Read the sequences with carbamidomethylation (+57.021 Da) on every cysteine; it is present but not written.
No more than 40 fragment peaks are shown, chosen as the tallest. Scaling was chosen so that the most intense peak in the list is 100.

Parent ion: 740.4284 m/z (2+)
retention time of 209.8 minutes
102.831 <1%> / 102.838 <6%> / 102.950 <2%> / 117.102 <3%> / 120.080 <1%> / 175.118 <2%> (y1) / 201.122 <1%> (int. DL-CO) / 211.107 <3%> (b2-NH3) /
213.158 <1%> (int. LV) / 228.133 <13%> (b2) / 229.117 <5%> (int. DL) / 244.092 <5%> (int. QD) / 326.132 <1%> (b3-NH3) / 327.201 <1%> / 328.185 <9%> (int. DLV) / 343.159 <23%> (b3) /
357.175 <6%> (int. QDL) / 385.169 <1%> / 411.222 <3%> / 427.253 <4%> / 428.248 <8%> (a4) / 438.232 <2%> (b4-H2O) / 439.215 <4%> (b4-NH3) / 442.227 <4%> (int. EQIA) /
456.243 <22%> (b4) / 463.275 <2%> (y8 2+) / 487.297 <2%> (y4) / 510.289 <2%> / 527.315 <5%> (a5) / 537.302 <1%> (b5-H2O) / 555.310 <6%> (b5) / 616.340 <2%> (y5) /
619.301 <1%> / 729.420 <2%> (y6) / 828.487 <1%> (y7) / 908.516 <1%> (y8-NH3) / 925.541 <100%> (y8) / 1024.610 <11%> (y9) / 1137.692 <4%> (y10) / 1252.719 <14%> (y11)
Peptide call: VQDLVPVLEQIAR (prob. 0.99)
Matched intensity: 91%
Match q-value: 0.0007
Neutral mass: 1478.842 Da
Residues whose order the peaks leave open: V1-Q2, Q10-A12

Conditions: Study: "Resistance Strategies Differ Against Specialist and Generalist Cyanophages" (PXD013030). Recorded for this sample: organism: Synechococcus; treatment: cyanophage infection. Peptides were produced with trypsin as the protease. Fragmentation was carried out by HCD, with Q Exactive as the instrument.